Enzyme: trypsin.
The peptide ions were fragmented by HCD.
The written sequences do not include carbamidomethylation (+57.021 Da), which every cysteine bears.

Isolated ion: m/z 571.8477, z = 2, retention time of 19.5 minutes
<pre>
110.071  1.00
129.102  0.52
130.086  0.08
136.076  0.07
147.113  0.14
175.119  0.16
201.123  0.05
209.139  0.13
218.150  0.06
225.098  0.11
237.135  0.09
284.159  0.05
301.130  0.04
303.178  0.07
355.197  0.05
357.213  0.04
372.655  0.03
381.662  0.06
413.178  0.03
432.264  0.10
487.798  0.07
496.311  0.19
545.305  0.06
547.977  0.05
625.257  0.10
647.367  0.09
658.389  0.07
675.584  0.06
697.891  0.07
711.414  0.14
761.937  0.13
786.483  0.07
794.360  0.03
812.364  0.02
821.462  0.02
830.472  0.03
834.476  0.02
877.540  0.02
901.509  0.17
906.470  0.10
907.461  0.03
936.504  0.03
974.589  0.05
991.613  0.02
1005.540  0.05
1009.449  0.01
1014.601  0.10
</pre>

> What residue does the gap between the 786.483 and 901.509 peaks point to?
The two peaks differ by 115.026; this matches aspartate (D), residue mass 115.027.

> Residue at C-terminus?
R, that is, arginine.

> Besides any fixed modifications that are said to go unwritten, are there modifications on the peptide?
No.

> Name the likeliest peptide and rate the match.
KLDKLIEQR
Match confidence: very high, 99%

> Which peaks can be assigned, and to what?
175.119 y1, 303.178 y2, 545.305 y4, 658.389 y5, 786.483 y6, 901.509 y7, 1014.601 y8, 357.213 b3

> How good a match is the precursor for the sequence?
Theoretical m/z 571.8482; mass error -0.9 ppm.